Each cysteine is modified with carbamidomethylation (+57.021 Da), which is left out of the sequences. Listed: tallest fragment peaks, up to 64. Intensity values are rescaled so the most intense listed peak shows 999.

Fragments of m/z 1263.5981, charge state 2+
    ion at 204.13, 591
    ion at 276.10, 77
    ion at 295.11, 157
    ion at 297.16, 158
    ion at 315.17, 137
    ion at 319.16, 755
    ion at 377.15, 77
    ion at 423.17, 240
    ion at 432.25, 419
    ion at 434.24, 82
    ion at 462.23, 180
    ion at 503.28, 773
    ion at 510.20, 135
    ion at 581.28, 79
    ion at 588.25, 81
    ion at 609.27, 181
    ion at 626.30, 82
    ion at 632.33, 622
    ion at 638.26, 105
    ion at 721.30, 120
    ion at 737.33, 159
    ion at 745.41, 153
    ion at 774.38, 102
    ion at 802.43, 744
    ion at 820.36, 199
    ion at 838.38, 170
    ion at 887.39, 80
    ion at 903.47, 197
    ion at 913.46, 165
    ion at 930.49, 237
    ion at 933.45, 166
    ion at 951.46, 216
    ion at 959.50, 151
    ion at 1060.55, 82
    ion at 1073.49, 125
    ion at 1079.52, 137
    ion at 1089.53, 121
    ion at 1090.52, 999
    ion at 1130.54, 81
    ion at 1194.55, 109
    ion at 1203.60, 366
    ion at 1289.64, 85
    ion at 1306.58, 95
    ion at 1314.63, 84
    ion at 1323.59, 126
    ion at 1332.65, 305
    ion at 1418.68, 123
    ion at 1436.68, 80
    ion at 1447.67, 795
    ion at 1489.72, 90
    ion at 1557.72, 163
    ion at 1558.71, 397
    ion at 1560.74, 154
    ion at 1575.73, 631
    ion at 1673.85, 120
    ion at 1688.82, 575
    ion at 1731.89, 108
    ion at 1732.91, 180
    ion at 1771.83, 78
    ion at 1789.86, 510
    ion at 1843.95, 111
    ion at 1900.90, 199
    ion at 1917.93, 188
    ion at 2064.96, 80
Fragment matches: y2 = 204.13, internal M[Oxidation]Q = 276.10, internal FM[Oxidation] = 295.11, b3-H2O = 297.16, b3 = 315.17, y3 = 319.16, internal M[Oxidation]QT = 377.15, internal QFM[Oxidation] = 423.17, y4 = 432.25, a4 = 434.24, b4 = 462.23, y5 = 503.28, internal SQFM[Oxidation] = 510.20, a5 = 581.28, b5 = 609.27, y6 = 632.33, b6 = 737.33, y7 = 745.41, b7-CH4SO = 774.38, y8 = 802.43, b7-H2O = 820.36, b7 = 838.38, y9-NH3 = 913.46, y9 = 930.49, b8-H2O = 933.45, b8 = 951.46, y10-NH3 = 1073.49, b9 = 1079.52, y10 = 1090.52, b10-CH4SO = 1130.54, b10 = 1194.55, y11 = 1203.60, y12-H2O = 1314.63, b11 = 1323.59, y12 = 1332.65, b12 = 1436.68, y13 = 1447.67, y14-H2O = 1557.72, y14-NH3 = 1558.71, y14 = 1575.73, y15 = 1688.82, y16 = 1789.86, y17-NH3 = 1900.90, y17 = 1917.93, y18 = 2064.96
ID: VSQFM[Oxidation]QTLQDEICQGLEALDGK
Confidence: high, 99%
Could also be: nothing close
Mods: oxidation on M5; Share of listed intensity explained: 86%; Bond coverage: 18 of 21; From protein: Oxygen-dependent coproporphyrinogen-III oxidase (hemF, P72848); Position in protein: 24-45; Taxon: Synechocystis sp.; Measured neutral mass: 2525.182 Da

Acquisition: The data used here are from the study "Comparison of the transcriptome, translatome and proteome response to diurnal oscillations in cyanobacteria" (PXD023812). The sample originates from Synechocystis sp. PCC 6803 substr. GT-I. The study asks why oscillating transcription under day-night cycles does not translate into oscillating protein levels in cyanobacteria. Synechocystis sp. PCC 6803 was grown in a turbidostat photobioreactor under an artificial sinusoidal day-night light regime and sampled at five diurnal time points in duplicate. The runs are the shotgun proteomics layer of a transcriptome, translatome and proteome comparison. Proteolytic enzyme: trypsin. These are HCD spectra acquired on Q Exactive HF.